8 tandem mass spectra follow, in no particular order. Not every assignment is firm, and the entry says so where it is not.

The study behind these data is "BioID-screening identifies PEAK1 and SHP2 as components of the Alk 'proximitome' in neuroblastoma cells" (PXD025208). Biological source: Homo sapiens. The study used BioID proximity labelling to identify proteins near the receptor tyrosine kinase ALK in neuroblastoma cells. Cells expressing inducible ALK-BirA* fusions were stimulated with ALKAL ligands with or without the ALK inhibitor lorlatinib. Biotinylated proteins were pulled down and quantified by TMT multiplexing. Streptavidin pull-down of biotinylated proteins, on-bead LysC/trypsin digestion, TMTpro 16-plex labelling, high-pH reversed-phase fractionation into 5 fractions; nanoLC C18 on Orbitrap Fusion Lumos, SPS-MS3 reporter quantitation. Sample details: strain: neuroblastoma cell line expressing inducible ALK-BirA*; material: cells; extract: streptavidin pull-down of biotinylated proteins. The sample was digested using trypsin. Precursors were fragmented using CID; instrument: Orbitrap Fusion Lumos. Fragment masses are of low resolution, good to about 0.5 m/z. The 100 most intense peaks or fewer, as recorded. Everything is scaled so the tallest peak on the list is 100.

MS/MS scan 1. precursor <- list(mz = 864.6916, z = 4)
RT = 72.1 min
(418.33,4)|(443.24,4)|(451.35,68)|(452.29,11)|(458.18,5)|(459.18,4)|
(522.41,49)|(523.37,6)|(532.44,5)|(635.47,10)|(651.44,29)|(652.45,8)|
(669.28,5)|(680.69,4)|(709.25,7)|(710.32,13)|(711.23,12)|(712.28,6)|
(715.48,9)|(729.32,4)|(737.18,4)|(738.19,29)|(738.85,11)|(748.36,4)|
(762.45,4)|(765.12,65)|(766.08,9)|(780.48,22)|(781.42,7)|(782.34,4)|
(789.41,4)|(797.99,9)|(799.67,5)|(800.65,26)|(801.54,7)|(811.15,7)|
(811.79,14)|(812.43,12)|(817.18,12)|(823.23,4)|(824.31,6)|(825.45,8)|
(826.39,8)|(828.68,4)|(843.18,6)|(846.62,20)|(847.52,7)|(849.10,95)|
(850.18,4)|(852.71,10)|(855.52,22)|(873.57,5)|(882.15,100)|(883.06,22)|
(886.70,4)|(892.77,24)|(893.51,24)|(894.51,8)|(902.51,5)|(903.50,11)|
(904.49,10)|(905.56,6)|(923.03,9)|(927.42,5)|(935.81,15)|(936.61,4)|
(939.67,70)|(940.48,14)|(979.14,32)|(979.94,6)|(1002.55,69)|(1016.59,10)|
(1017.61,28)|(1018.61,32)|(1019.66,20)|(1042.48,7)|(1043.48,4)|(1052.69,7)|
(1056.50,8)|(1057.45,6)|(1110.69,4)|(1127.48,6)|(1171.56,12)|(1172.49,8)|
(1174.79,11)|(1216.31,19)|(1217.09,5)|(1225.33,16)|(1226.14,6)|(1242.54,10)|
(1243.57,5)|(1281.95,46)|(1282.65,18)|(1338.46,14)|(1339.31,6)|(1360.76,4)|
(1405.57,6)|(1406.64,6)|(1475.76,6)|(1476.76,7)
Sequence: (tmtpro)-APEAAAAEREEVAYDPEDETILEEAK(tmtpro) selected as M+1
P(correct): 0.99
Molecular formula: C137[13C]14H238N32[15N]4O55
Calculated monoisotopic mass: 3453.7284 Da
Species: Homo sapiens
Order taken from the database: A1-R9, P16-E17, D18-E19
Assignments:
  451.35 y1
  522.41 y2
  651.44 y3
  780.48 y4
  893.51 y5
  789.41 y11^2
  1171.56 b9
  715.48 b11^2
  765.12 b12^2
  800.65 b13^2
  882.15 b14^2
  939.67 b15^2
  1052.69 b17^2
  1174.79 b19^2
  1225.33 b20^2
  1281.95 b21^2
  1338.46 b22^2
  762.45 y4-18
  1282.65 b10-18
  979.14 b16-18^2
  1216.31 b20-18^2
  452.29 y1 M+1
  523.37 y2 M+1
  652.45 y3 M+1
  781.42 y4 M+1
  894.51 y5 M+1
  1172.49 b9 M+1

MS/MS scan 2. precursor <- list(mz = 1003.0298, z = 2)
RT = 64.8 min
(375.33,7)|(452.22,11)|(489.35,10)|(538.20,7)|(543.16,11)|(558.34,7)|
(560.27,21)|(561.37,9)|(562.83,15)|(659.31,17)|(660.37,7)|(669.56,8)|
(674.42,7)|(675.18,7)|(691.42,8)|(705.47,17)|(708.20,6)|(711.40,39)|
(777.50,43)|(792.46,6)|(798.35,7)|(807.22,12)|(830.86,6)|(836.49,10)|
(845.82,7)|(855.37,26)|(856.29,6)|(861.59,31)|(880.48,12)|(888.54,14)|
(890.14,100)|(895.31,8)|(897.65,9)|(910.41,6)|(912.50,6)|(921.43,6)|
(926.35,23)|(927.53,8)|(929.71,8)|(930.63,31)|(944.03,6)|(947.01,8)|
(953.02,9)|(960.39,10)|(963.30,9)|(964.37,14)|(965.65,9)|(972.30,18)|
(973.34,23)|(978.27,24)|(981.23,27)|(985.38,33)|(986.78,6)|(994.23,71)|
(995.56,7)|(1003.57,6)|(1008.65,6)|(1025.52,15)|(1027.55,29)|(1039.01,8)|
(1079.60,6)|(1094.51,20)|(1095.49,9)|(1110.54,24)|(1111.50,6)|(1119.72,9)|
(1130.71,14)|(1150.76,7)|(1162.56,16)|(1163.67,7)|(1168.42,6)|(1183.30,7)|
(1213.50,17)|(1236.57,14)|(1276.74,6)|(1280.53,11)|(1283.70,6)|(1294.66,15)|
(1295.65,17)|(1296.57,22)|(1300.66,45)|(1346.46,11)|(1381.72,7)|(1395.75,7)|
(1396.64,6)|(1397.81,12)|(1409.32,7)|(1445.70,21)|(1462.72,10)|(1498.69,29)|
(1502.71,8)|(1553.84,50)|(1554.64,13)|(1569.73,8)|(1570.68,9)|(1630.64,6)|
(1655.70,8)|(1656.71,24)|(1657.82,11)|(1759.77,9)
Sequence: LLGPAPGVSWTAGSPAPAEAR
P(correct): 0.99
Molecular formula: C90H141N25O27
Calculated monoisotopic mass: 2004.0429 Da
Species: Homo sapiens
Order taken from the database: P4-A5, P6-V8, P15-A16, P17-A18, E19-R21
Assignments:
  375.33 y3
  543.16 y5
  711.40 y7
  798.35 y8
  855.37 y9
  926.35 y10
  1027.55 y11
  1213.50 y12
  1300.66 y13
  1553.84 y16
  777.50 y16^2
  861.59 y18^2
  890.14 y19^2
  452.22 b5
  705.47 b8
  792.46 b9
  1079.60 b11
  1150.76 b12
  1294.66 b14
  1462.72 b16
  1283.70 y13-17
  1381.72 y14-18
  691.42 y14-18^2
  1276.74 b14-18
  994.23 precursor-18^2
  856.29 y9 M+1
  927.53 y10 M+1
  1554.64 y16 M+1

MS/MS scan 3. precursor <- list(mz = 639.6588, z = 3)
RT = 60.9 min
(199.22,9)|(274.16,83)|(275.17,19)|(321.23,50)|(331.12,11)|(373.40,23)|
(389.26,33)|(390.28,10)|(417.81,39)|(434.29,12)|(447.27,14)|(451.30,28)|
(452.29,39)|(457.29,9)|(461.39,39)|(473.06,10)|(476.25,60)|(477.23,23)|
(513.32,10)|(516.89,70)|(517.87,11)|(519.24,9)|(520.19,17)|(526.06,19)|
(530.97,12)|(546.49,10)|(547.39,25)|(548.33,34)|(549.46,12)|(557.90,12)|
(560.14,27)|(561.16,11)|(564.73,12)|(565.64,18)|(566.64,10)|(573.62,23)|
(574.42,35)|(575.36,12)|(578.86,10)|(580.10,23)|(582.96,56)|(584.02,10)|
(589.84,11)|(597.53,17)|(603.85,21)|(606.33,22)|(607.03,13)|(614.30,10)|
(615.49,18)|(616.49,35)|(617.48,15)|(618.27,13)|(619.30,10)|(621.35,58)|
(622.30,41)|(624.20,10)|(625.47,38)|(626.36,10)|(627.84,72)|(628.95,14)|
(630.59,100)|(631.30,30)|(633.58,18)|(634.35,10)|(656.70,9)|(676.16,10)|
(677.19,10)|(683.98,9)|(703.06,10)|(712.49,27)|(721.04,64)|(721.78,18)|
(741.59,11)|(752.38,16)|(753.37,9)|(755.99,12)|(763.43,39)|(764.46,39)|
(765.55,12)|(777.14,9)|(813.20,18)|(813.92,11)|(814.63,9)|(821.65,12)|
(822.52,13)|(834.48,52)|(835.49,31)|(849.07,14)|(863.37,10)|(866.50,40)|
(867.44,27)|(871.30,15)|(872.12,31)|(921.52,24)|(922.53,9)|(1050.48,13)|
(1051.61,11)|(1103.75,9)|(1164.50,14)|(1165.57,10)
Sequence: (tmtpro)-EISEASENIYSDVR selected as M+1
P(correct): 0.99
Molecular formula: C75[13C]7H131N19[15N]2O31
Calculated monoisotopic mass: 1914.9495 Da
Species: Homo sapiens
Order taken from the database: S3-E4, I9-Y10, V13-R14
Assignments:
  274.16 y2
  389.26 y3
  476.25 y4
  752.38 y6
  866.50 y7
  434.29 b1
  547.39 b2
  763.43 b4
  834.48 b5
  921.52 b6
  1050.48 b7
  526.06 b7^2
  1164.50 b8
  582.96 b8^2
  721.04 b10^2
  516.89 b7-18^2
  630.59 b9-18^2
  390.28 y3 M+1
  477.23 y4 M+1
  753.37 y6 M+1
  835.49 b5 M+1
  867.44 y7 M+1
  922.53 b6 M+1
  1165.57 b8 M+1

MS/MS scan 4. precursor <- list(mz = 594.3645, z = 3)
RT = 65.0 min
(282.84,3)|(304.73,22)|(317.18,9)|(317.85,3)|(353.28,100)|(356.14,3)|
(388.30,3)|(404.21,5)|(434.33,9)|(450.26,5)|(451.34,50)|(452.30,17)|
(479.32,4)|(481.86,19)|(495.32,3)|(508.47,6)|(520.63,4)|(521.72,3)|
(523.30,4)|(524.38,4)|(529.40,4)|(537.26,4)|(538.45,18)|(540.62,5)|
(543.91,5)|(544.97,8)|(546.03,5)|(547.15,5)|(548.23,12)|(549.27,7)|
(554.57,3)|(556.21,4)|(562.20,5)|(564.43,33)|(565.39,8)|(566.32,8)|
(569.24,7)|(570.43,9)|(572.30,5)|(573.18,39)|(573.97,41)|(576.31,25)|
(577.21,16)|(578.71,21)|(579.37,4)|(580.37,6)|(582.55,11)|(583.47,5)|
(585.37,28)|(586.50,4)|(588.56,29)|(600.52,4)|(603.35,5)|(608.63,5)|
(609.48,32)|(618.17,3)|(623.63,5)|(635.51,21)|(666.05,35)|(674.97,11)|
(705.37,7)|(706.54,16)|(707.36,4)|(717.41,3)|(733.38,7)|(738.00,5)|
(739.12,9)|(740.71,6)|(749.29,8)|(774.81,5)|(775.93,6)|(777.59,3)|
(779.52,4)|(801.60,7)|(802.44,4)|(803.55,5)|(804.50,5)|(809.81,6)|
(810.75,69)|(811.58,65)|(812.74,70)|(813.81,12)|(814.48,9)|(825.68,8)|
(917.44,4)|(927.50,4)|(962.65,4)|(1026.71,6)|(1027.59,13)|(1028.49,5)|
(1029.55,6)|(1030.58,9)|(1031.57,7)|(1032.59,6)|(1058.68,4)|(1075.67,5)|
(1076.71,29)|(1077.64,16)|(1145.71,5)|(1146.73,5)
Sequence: (tmtpro)-ERN(deam)GLSLAALK(tmtpro)
P(correct): 0.85
Molecular formula: C66[13C]14H139N17[15N]4O23
Calculated monoisotopic mass: 1780.0704 Da
Species: Homo sapiens
Order taken from the database: R2-N3, G4-S6
Assignments:
  451.34 y1
  564.43 y2
  635.51 y3
  706.54 y4
  1076.71 y8
  434.33 b1
  705.37 b3
  353.28 b3^2
  481.86 b6^2
  1075.67 b7
  538.45 b7^2
  1146.73 b8
  573.97 b8^2
  609.48 b9^2
  666.05 b10^2
  588.56 precursor-18^3
  452.30 y1 M+1
  565.39 y2 M+1
  707.36 y4 M+1
  1077.64 y8 M+1

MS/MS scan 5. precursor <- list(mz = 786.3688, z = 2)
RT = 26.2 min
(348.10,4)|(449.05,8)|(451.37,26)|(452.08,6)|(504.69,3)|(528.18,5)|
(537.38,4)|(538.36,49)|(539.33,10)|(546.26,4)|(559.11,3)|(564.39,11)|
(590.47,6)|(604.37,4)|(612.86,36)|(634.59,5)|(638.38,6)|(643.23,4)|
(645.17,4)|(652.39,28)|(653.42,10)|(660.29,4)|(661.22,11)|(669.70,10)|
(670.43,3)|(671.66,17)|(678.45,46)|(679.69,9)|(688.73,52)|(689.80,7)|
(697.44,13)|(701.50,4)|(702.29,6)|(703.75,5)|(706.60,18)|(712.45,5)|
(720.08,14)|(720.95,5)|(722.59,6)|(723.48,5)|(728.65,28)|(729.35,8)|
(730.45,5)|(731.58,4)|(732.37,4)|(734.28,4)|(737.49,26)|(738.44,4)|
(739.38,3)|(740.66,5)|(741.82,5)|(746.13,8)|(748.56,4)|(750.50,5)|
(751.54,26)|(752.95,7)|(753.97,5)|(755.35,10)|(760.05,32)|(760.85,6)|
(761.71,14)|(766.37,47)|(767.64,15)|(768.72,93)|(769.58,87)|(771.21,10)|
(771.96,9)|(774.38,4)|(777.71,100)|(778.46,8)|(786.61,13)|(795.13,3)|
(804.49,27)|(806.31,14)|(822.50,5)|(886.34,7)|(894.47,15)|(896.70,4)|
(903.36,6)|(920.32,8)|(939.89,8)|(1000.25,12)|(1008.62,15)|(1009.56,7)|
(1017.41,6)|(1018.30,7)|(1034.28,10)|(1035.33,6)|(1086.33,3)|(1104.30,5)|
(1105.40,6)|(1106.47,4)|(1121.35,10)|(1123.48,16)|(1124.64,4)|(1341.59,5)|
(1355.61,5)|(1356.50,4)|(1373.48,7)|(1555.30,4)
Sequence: SEMTDNQNNSK(tmtpro)
P(correct): 0.99
Molecular formula: C55[13C]7H103N17[15N]2O26S
Calculated monoisotopic mass: 1570.7218 Da
Species: Homo sapiens
Order taken from the database: S1-E2
Assignments:
  451.37 y1
  538.36 y2
  652.39 y3
  766.37 y4
  894.47 y5
  1008.62 y6
  1123.48 y7
  612.86 y8^2
  1355.61 y9
  678.45 y9^2
  348.10 b3
  806.31 b7
  920.32 b8
  1034.28 b9
  1121.35 b10
  546.26 b5-18
  660.29 b6-18
  661.22 b6-17
  903.36 b8-17
  1017.41 b9-17
  1104.30 b10-17
  777.71 precursor-18^2
  539.33 y2 M+1
  653.42 y3 M+1
  1009.56 y6 M+1
  1035.33 b9 M+1
  1124.64 y7 M+1
  1356.50 y9 M+1

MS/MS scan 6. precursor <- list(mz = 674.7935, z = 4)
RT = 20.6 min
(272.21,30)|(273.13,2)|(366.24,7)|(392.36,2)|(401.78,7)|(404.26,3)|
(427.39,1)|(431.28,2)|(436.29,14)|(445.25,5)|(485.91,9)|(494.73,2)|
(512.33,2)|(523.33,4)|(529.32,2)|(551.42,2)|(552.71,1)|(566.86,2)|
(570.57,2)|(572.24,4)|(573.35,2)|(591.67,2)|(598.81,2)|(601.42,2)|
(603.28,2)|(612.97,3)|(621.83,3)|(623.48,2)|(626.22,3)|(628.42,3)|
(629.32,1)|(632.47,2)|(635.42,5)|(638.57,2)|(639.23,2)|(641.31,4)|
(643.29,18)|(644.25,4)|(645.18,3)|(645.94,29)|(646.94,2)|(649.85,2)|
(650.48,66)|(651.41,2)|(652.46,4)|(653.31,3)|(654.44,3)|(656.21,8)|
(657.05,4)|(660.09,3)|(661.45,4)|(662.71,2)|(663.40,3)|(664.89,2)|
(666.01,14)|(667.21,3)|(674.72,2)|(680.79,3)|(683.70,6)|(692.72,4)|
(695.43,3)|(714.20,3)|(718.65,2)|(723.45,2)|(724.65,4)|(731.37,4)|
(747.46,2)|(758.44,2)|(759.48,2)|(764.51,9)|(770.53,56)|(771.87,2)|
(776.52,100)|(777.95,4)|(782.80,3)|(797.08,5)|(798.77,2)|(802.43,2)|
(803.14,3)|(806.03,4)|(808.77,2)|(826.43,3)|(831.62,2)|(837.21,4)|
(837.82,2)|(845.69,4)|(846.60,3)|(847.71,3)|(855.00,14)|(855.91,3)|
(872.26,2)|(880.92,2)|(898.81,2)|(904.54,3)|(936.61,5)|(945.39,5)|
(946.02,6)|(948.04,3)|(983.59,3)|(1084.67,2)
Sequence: (tmtpro)-SHSDASVGSHSSTESEHGSSS(ph)PR
P(correct): 0.80
Also possible: (tmtpro)-SHSDASVGSHSSTESEHGS(ph)SSPR (prob. 0.10); (tmtpro)-SHSDASVGSHSSTESEHGSS(ph)SPR (prob. 0.10)
The doubt is over which residue is modified.
Species: Homo sapiens
Assignments (best match):
  272.21 y2
  855.00 y16^2
  392.36 b1
  529.32 b2
  731.37 b4
  572.24 y6-98
  436.29 b6-18^2
  485.91 b7-18^2
  776.52 b21-98^3
  650.48 precursor-98^4
  573.35 y6-98 M+1

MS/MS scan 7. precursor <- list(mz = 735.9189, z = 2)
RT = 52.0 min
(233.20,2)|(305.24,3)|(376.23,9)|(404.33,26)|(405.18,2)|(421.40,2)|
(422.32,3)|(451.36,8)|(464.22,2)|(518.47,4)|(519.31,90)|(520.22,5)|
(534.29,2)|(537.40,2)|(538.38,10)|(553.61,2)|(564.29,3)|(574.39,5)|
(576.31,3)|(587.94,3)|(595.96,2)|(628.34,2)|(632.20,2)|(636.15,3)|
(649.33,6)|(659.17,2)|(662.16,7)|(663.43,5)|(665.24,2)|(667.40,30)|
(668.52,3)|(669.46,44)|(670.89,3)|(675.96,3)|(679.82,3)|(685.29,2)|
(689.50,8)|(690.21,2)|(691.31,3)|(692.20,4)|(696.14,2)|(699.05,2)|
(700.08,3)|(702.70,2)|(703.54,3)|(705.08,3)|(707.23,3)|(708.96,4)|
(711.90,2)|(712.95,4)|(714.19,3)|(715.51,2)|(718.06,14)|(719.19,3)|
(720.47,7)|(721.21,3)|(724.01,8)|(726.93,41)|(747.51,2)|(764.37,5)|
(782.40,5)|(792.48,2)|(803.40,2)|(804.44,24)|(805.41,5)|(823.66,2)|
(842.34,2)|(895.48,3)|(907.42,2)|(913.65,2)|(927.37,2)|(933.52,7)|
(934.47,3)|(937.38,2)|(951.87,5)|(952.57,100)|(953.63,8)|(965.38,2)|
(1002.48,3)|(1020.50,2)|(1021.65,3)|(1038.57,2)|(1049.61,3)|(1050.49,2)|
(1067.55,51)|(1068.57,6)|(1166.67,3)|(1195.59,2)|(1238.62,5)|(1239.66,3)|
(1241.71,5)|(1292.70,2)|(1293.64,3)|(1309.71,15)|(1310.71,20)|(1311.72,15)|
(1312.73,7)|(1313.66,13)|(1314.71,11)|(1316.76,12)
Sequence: (tmtpro)-VN(deam)GLDESK(tmtpro)
P(correct): 0.99
Molecular formula: C51[13C]14H109N11[15N]4O22
Calculated monoisotopic mass: 1469.8223 Da
Species: Homo sapiens
Order taken from the database: none
Assignments:
  451.36 y1
  538.38 y2
  667.40 y3
  782.40 y4
  895.48 y5
  952.57 y6
  1067.55 y7
  404.33 b1
  519.31 b2
  576.31 b3
  689.50 b4
  804.44 b5
  933.52 b6
  1020.50 b7
  649.33 y3-18
  764.37 y4-18
  1049.61 y7-18
  1002.48 b7-18
  376.23 a1
  726.93 precursor-18^2
  405.18 b1 M+1
  520.22 b2 M+1
  668.52 y3 M+1
  805.41 b5 M+1
  953.63 y6 M+1
  1068.57 y7 M+1

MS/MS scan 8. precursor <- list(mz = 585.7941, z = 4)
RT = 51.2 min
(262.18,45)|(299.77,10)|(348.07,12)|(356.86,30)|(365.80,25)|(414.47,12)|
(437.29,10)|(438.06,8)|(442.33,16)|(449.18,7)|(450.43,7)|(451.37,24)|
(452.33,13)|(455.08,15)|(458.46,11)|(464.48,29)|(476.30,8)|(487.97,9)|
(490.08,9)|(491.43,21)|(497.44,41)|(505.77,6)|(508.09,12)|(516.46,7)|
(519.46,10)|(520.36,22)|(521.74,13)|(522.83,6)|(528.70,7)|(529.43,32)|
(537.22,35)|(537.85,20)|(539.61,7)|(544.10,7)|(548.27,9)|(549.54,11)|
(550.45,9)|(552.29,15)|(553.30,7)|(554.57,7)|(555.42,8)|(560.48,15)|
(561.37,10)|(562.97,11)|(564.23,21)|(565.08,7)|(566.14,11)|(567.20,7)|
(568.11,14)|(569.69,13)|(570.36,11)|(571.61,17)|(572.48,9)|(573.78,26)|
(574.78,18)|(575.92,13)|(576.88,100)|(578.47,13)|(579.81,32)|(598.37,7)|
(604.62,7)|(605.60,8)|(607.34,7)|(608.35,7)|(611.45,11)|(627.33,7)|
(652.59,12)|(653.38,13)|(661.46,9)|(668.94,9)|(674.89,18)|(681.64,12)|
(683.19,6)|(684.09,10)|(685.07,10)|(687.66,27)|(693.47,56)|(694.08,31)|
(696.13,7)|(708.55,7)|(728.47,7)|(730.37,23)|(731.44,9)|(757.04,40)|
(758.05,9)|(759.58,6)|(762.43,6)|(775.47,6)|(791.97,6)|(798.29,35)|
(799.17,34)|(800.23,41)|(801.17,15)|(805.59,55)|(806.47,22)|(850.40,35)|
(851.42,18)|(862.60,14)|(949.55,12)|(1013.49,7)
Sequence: (tmtpro)-HSSNPPLESHVGWVMDSR selected as M+1
P(correct): 0.99
Molecular formula: C95[13C]7H156N28[15N]2O31S
Calculated monoisotopic mass: 2338.1449 Da
Species: Homo sapiens
Order taken from the database: E8-H10, G12-W13, M15-D16, S17-R18
Assignments:
  262.18 y2
  508.09 y4
  607.34 y5
  850.40 y7
  708.55 y12^2
  757.04 y13^2
  805.59 y14^2
  862.60 y15^2
  442.33 b1
  529.43 b2
  730.37 b4
  365.80 b4^2
  519.46 b7^2
  696.13 b10^2
  497.44 b11^3
  693.47 b16^3
  414.47 b5^2 or a1
  949.55 y8 or y17^2
  731.44 b4 M+1
  851.42 y7 M+1